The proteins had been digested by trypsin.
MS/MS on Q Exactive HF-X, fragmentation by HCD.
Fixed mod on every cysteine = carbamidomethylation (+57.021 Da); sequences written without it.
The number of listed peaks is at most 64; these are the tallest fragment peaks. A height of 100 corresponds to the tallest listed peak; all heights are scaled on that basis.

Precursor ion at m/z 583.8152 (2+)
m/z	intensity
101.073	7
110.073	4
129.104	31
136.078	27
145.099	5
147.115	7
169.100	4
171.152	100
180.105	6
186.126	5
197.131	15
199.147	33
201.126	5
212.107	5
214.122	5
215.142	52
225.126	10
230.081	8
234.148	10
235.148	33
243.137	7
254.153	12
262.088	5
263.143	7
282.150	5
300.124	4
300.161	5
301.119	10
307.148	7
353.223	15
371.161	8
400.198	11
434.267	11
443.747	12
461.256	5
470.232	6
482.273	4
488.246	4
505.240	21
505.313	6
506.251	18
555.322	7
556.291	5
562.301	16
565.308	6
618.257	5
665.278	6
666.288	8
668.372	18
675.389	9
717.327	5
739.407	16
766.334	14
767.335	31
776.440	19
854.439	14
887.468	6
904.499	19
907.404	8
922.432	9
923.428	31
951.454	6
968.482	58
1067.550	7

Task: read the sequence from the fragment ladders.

The precursor has m/z 583.8152 and charge 2+, which gives a neutral mass of 1165.616 Da.

y series | from C-terminus | start H2O + H+ (19.018):
y1 147.115: +128.097 = K
y2 234.148: +87.033 = S
y4 434.267: +200.119 = a mass that would fit L/I + S, or T + V
y6 668.372: +234.105 = a mass that would fit A + Y, or F + S, or H + P
y7 739.407: +71.035 = A
y8 854.439: +115.032 = D
y9 968.482: +114.043 = N
y10 1067.550: +99.068 = V
Last y -> MH+ (whole peptide): 99.07 = V

Reading, N- to C-terminus: VVNDA(234.105 Da)(200.119 Da)SK (unresolved stretches are given as masses).

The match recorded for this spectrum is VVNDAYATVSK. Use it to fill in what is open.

234.105 = YA (calculated 234.100)
200.119 = TV (calculated 200.116)
The whole peptide comes to 1165.598 Da, against 1165.616 measured.

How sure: 99%
Identified fragments: 171.152 [a2+], 968.482 [y9+], 199.147 [b2+], 129.104 [y1-H2O+], 136.078 [immonium Y], 668.372 [y6+], 739.407 [y7+], 854.439 [y8+], 434.267 [y4+], 234.148 [y2+], 301.119 [int(NDA)], 147.115 [y1+], 1067.550 [y10+], 951.454 [y9-NH3+]
Another precursor seems to contribute: YVQTLTQTGR, 2+, precursor 583.82. Ions: 263.143 [b2+], 461.256 [y4+], 562.301 [y5+], 675.389 [y6+], 776.440 [y7+], 904.499 [y8+]